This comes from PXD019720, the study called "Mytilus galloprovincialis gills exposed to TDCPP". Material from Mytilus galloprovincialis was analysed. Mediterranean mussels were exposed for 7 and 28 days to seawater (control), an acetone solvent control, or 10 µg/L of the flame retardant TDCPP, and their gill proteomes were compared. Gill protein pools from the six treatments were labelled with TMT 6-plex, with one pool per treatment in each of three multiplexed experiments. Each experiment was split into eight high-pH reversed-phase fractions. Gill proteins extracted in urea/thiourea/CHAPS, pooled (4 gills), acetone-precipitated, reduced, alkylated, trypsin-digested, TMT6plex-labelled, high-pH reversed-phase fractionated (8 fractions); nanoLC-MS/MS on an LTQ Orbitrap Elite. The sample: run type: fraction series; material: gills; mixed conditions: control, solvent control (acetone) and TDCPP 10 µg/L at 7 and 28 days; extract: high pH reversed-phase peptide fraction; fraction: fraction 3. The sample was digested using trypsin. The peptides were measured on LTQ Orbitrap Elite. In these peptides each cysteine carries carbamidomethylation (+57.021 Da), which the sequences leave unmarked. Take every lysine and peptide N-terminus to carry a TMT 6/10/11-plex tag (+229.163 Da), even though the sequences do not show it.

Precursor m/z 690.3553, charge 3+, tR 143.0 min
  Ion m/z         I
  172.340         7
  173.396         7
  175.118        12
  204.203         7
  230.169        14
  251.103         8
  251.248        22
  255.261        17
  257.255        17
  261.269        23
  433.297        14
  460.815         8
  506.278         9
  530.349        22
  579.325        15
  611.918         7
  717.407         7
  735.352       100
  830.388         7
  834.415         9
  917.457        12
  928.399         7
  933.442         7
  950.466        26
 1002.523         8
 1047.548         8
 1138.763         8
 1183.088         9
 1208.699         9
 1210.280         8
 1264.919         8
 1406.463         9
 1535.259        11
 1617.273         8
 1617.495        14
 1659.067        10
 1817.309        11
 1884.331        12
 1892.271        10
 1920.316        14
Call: EFNDVTALQQDQLYR, fairly high
Modifications: only the fixed ones
Elemental formula: C88[13C]4H142N23[15N]O30
Calculated monoisotopic mass: 2068.0428 Da
Precursor error: +0.6 ppm
Matched intensity: 38%
Bonds covered: 6 of 14
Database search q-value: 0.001
Neutral mass: 2068.044 Da
Peak labels: y1 175.118; cleaved tag 230.169; b2 506.278; y4 579.325; b4 735.352; b5 834.415; b6-H2O 917.457; y7-NH3 933.442; y7 950.466